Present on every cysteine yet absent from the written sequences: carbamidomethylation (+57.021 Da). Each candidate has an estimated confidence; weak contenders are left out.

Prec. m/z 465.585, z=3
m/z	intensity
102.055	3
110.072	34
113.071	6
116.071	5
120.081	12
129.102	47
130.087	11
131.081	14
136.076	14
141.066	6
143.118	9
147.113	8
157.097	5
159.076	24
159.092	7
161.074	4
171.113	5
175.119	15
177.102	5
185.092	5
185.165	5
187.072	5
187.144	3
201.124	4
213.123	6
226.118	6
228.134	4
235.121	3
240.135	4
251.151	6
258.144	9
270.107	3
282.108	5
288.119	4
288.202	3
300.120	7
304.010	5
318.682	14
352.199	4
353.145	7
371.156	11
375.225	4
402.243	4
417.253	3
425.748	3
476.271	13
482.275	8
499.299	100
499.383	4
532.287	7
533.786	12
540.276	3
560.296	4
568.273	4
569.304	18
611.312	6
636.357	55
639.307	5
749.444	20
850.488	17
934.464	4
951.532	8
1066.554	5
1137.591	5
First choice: TGVADTTLHPQVR
Match confidence: confident, 99%
Competing matches: n/a
Monoisotopic mass: 1393.7314 Da; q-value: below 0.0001; Residues the ladder does not order: T1-G2, Q11-V12
Fragment assignments:
110.072,Imm-H
129.102,internal GV-28
131.081,a2
141.066,b2-18
143.118,internal VA-28
157.097,internal GV
159.076,b2
171.113,internal VA
175.119,y1
187.072,internal AD
226.118,internal PQ
228.134,internal QV
240.135,b3-18
251.151,internal LH
258.144,b3
270.107,internal ADT-18
288.119,internal ADT
318.682,y5^2+
352.199,internal TLH
375.225,y6^2+
402.243,y3
425.748,y7^2+
476.271,y8^2+
482.275,y4-17
499.299,y4
533.786,y9^2+
560.296,y10-18^2+
569.304,y10^2+
636.357,y5
749.444,y6
850.488,y7
951.532,y8
1066.554,y9
1137.591,y10

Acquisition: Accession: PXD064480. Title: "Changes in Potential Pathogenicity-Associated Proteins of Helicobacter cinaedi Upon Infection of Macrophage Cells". The sample was obtained from Helicobacter cinaedi CCUG 18818 = ATCC BAA-847. For digestion, trypsin was used. The mass spectrometer was Q Exactive HF.